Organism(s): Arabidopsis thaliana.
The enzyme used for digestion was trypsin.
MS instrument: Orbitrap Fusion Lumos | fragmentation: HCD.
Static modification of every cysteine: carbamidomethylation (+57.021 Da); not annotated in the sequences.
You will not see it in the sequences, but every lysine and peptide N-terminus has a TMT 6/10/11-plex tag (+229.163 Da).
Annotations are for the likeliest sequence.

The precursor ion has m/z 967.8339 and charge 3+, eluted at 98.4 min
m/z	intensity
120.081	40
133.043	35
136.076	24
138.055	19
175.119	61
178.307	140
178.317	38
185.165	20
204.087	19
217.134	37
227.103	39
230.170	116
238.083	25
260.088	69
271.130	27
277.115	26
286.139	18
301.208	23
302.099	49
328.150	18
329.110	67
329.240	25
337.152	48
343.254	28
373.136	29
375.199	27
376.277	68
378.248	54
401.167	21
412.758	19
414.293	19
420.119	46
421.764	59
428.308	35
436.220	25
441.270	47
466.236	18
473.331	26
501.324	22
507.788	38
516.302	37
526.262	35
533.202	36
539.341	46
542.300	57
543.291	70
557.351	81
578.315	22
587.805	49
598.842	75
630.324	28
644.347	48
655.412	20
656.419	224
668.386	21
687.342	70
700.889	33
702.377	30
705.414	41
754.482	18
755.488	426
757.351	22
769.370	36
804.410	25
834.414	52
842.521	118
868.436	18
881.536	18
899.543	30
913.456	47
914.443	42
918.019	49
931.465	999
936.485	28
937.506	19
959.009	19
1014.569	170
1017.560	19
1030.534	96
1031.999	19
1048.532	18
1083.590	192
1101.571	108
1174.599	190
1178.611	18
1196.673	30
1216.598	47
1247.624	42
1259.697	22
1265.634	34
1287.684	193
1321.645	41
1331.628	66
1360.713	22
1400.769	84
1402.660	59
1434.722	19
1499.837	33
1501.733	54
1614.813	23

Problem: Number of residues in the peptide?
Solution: The peptide is 26 residues long.

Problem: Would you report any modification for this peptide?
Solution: No modification to report.

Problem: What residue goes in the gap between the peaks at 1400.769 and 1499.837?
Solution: Here the gap is 99.068, a match for valine (V) with its residue mass of 99.068.

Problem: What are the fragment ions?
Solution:
175.119: y1 +R
375.199: y3 +AE
543.291: y5 +PA
630.324: y6 +S
687.342: y7 +G
834.414: y8 +F
931.465: y9 +P
466.236: y9(2+)
1030.534: y10 +V
1101.571: y11 +A
1216.598: y12 +D
1331.628: y13 +D
1402.660: y14 +A
1501.733: y15 +V
1614.813: y16 +I
329.240: b1 +V
428.308: b2 +V
557.351: b3 +E
656.419: b4 +V
755.488: b5 +V
842.521: b6 +S
899.543: b7 +G
1014.569: b8 +D
1174.599: b9 +C
1287.684: b10 +L
1400.769: b11 +I
1499.837: b12 +V
526.262: y5-NH3
913.456: y9-H2O
914.443: y9-NH3
539.341: b3-H2O
881.536: b7-H2O
1259.697: a10
260.088: internal SGD
286.139: internal VAD
302.099: internal ADD
373.136: internal ADDA
401.167: internal VADD
420.119: internal SGDC
120.081: immonium F
133.043: immonium C(cam)
230.170: whole tag

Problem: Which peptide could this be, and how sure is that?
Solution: VVEVVSGDCLIVADDAVPFGSPAAER (99%)